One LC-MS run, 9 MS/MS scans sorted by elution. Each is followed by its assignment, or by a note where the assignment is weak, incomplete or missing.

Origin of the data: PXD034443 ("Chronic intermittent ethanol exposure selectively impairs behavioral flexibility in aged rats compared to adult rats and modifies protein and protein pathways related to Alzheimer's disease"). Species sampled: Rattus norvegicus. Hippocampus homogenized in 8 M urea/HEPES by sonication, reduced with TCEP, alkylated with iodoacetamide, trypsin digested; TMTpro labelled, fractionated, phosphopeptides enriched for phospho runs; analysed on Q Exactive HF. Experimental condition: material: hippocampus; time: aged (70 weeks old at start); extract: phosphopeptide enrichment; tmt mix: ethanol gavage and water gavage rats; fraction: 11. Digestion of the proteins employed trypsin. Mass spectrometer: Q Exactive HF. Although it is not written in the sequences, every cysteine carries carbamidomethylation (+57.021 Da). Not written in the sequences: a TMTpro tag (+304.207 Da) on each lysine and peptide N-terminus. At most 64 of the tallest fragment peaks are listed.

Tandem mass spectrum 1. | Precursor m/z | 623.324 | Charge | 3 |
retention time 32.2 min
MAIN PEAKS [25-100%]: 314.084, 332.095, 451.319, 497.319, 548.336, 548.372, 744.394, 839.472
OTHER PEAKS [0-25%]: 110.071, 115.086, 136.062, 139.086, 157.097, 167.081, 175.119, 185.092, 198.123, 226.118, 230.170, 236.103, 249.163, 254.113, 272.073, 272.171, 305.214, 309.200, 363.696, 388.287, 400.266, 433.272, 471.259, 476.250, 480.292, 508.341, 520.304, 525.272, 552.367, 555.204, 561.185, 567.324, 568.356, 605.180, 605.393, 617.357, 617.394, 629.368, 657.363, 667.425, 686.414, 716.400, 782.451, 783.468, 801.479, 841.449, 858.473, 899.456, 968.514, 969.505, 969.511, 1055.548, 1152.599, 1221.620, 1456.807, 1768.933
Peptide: QSHSPQPSS[Phospho]PK - very high, 98%
Explained peaks: 110.071 immonium H, 305.214 tag ion, 309.200 y3-H3PO4²⁺, 363.696 b4-H2O²⁺, 433.272 b1, 451.319 y1, 476.250 b6-H2O²⁺, 520.304 b2, 525.272 b7-NH3²⁺, 548.372 y2, 617.394 y3-H3PO4, 629.368 a3, 657.363 b3, 716.400 a4, 744.394 b4, 801.479 y5-H3PO4, 841.449 b5, 899.456 y5, 969.505 b6

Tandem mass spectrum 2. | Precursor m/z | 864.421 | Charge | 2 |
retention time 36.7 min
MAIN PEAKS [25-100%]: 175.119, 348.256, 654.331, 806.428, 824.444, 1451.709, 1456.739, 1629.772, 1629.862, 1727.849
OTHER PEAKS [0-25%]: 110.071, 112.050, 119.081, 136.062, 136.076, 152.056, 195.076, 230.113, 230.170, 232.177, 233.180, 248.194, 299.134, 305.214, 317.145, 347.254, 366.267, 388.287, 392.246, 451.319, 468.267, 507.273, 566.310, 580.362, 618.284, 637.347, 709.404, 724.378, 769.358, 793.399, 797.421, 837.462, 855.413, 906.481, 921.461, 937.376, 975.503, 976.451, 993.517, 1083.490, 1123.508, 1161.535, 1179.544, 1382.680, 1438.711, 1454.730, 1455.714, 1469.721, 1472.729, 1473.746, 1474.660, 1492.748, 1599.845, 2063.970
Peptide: SSSASS[Phospho]QEEK - high, 90%
Explained peaks: 305.214 tag ion, 392.246 b1, 451.319 y1, 566.310 b3, 580.362 y2, 637.347 b4, 709.404 y3, 724.378 b5, 793.399 b6-H3PO4, 837.462 y4, 855.413 prec-H2O²⁺, 906.481 y5-H3PO4, 921.461 b7-H3PO4, 993.517 y6-H3PO4, 1179.544 b9-H3PO4

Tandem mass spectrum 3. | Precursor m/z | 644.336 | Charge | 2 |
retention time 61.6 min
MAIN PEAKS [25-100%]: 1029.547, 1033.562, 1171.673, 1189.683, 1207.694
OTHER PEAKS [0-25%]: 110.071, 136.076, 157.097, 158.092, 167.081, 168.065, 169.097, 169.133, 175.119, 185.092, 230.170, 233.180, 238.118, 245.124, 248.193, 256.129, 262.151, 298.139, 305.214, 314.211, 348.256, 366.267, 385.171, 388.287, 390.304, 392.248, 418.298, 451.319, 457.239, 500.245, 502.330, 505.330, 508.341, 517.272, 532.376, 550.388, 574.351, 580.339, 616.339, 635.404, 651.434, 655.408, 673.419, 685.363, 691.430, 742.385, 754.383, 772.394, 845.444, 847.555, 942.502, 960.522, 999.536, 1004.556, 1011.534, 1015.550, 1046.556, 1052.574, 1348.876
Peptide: ISS[Phospho]VPGTSR - very high, 98%
Explained peaks: 158.092 y1-NH3, 175.119 y1, 245.124 y2-NH3, 262.151 y2, 305.214 tag ion, 390.304 a1, 418.298 b1, 500.245 y5-NH3, 505.330 b2, 517.272 y5, 574.351 b3-H3PO4, 616.339 y6, 673.419 b4-H3PO4, 685.363 y7-H3PO4, 772.394 y8-H3PO4

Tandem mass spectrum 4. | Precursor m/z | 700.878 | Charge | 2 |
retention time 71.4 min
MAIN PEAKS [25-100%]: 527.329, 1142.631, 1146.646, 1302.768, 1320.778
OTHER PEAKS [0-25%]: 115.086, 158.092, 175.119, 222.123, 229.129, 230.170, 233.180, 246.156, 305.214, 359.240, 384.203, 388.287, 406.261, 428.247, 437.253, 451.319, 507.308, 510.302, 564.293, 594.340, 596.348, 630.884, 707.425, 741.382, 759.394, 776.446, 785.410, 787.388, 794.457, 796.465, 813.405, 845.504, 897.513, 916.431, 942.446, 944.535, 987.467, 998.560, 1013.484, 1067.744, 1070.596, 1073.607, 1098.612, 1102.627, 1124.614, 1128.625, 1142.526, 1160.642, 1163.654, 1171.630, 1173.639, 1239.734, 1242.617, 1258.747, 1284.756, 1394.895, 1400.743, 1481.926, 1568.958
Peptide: TTSIS[Phospho]PALAR - very high, 99%
Explained peaks: 158.092 y1-NH3, 175.119 y1, 229.129 y2-NH3, 246.156 y2, 305.214 tag ion, 359.240 y3, 406.261 b1, 507.308 b2, 510.302 y5-NH3, 527.329 y5, 594.340 b3, 596.348 y6-H3PO4, 707.425 b4, 776.446 b5-H3PO4, 796.465 y8-H3PO4, 897.513 y9-H3PO4, 944.535 b7-H3PO4, 1400.743 prec

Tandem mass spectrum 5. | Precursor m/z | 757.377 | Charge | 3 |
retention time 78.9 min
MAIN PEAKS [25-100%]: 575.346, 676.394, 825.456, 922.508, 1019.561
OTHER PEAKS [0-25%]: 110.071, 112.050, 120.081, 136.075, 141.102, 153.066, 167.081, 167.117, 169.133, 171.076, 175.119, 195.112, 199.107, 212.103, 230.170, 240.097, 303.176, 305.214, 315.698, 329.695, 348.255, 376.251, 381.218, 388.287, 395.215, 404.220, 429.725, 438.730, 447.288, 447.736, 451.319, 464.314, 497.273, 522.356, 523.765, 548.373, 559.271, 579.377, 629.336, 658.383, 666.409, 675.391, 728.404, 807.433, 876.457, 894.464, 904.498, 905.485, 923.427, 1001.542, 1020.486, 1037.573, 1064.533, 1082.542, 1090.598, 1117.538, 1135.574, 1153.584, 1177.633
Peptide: AAQTMSTSAPPPVGS[Phospho]LSQR - low, 55%; or AAQTMSTSAPPPVGSLS[Phospho]QR - low, 45%
Positional isomers that this scan does not fully resolve.
Explained peaks for the leading candidate: 167.117 internal PP-CO, 175.119 y1, 195.112 internal PP, 303.176 y2, 305.214 tag ion, 348.255 a1, 376.251 b1, 447.288 b2, 559.271 y10²⁺, 575.346 b3, 629.336 y6-H3PO4, 658.383 b4-H2O, 676.394 b4, 728.404 y7-H3PO4, 807.433 b5, 825.456 y8-H3PO4, 876.457 b6-H2O, 894.464 b6, 922.508 y9-H3PO4, 923.427 y8, 1019.561 y10-H3PO4, 1020.486 y9, 1064.533 b8-H2O, 1082.542 b8, 1090.598 y11-H3PO4, 1117.538 y10, 1135.574 b9-H2O, 1153.584 b9, 1177.633 y12-H3PO4

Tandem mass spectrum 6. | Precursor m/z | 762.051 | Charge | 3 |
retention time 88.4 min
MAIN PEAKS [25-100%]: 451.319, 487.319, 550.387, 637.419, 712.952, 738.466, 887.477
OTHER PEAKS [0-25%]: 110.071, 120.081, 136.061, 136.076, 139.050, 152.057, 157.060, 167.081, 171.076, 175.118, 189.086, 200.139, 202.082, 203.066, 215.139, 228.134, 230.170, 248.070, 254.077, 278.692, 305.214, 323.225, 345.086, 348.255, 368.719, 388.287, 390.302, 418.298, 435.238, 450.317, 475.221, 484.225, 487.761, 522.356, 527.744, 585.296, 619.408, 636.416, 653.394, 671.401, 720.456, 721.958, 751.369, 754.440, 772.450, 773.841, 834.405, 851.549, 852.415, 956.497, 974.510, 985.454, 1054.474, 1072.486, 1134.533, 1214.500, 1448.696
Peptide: LS[Phospho]PSTDSCSNLTSVK - very high, 99%
Explained peaks: 171.076 internal ST-H2O, 189.086 internal ST, 200.139 internal NL-CO, 202.082 internal SN, 203.066 internal DS, 215.139 internal LT, 228.134 internal NL, 248.070 internal SC, 305.214 tag ion, 390.302 a1, 418.298 b1, 451.319 y1, 487.319 b2-H3PO4, 550.387 y2, 585.296 b2, 619.408 y3-H2O, 637.419 y3, 671.401 b4-H3PO4, 720.456 y4-H2O, 738.466 y4, 751.369 b4-H2O, 772.450 b5-H3PO4, 851.549 y5, 852.415 b5-H2O, 887.477 b6-H3PO4, 974.510 b7-H3PO4, 985.454 b6, 1054.474 b7-H2O, 1072.486 b7, 1134.533 b8-H3PO4, 1214.500 b8-H2O, 1448.696 b11-H3PO4

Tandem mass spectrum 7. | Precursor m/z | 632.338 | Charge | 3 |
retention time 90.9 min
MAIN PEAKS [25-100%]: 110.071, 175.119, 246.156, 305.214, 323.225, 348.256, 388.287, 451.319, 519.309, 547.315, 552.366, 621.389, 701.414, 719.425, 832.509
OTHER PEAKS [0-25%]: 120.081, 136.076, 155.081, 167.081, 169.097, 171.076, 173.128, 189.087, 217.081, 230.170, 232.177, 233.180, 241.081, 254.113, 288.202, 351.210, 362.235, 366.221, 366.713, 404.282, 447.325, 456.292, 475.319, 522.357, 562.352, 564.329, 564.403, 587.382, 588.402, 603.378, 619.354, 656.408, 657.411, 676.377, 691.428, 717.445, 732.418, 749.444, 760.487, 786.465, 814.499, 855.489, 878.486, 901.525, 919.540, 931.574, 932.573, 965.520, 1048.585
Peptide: VDLSISEQS[Phospho]TK - very high, 98%
Explained peaks: 305.214 tag ion, 404.282 b1, 451.319 y1, 519.309 b2, 552.366 y2, 621.389 y3-H3PO4, 691.428 a4, 701.414 b4-H2O, 719.425 b4, 749.444 y4-H3PO4, 814.499 b5-H2O, 832.509 b5, 878.486 y5-H3PO4, 901.525 b6-H2O, 919.540 b6, 965.520 y6-H3PO4, 1048.585 b7

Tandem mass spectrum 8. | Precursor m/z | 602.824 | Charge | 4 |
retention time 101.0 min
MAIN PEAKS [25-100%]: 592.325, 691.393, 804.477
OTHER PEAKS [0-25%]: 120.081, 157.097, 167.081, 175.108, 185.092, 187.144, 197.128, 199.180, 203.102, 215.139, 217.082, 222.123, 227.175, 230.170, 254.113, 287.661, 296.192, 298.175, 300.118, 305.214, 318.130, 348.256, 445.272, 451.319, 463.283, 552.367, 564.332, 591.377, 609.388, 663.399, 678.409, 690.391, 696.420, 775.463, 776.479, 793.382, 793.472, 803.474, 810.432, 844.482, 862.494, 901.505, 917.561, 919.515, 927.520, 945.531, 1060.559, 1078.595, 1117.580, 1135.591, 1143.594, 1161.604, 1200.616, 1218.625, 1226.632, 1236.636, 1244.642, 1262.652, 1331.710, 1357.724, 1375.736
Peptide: GTEVIIITTDTS[Phospho]PSGTK - high, 90%
Explained peaks: 157.097 internal PS-CO, 167.081 internal PS-H2O, 175.108 internal TT-CO, 185.092 internal PS, 187.144 internal IT-CO, 197.128 internal IT-H2O, 199.180 internal II-CO, 203.102 internal TT, 215.139 internal IT, 217.082 internal TD, 227.175 internal II, 296.192 y3-H2O²⁺, 300.118 internal TTD-H2O, 305.214 tag ion, 318.130 internal TTD, 445.272 b2-H2O, 451.319 y1, 463.283 b2, 552.367 y2, 564.332 a3, 591.377 y3-H2O, 592.325 b3, 609.388 y3, 663.399 a4, 678.409 y4-H2O, 691.393 b4, 696.420 y4, 775.463 y5-H2O, 776.479 a5, 793.472 y5, 804.477 b5, 862.494 y6-H3PO4, 917.561 b6

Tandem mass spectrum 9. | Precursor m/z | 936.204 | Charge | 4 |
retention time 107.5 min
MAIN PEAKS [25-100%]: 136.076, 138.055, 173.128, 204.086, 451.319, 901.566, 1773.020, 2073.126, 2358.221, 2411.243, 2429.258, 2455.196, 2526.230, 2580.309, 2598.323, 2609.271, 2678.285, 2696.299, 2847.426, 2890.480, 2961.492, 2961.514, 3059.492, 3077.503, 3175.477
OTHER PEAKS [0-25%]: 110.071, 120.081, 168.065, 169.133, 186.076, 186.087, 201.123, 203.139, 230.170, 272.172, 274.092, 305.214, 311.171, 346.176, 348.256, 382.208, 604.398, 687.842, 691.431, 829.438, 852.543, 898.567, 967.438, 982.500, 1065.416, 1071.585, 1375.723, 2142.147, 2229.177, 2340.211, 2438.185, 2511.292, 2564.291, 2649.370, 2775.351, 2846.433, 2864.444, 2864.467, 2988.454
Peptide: KDKEETEGNES[Phospho]SEATS[Phospho]PVNAIYSLA - low, 40%; or KDKEETEGNES[Phospho]SEATSPVNAIYS[Phospho]LA - very low, 15%; or KDKEETEGNESS[Phospho]EATS[Phospho]PVNAIYSLA - very low, 5%; or KDKEETEGNESSEATS[Phospho]PVNAIYS[Phospho]LA - very low, 5%
Positional isomers that this scan does not fully resolve.
Explained peaks for the leading candidate: 136.076 immonium Y, 203.139 y2, 305.214 tag ion, 311.171 internal PVN, 382.208 internal PVNA, 852.543 b2, 1071.585 b11-H3PO4²⁺, 1773.020 b7, 2073.126 b10, 2142.147 b11-H3PO4, 2229.177 b12-H3PO4, 2358.221 b13-H3PO4, 2429.258 b14-H3PO4, 2438.185 b13-H2O